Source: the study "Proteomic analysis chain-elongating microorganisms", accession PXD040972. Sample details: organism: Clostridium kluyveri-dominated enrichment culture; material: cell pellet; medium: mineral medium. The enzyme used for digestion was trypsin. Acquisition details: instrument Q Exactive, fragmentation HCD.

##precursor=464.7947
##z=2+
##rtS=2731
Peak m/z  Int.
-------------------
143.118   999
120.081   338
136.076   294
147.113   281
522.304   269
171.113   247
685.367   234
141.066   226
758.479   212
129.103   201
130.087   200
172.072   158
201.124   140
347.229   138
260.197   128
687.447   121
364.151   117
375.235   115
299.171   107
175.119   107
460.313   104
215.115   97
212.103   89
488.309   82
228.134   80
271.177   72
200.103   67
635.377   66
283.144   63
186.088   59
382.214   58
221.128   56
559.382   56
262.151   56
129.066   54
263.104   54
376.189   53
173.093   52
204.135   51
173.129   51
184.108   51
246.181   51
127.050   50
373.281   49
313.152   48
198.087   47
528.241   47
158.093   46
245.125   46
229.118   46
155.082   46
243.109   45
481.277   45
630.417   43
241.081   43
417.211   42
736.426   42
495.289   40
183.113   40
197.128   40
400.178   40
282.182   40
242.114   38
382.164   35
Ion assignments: 129.103 is y1-H2O; 130.087 is y1-NH3; 143.118 is a2; 147.113 is y1; 171.113 is b2; 200.103 is internal AGA; 228.134 is internal GAV; 246.181 is y2; 271.177 is a4; 299.171 is b4; 347.229 is y3; 460.313 is y4; 559.382 is y5; 630.417 is y6; 687.447 is y7; 758.479 is y8
Best match: GIAGAVITVK
Chance of being right: 99%
PTMs: none
Monoisotopic mass: 927.5753 Da
Precursor error: -0.5 ppm
Matched intensity: 42%
Cleavages seen: 8 of 9
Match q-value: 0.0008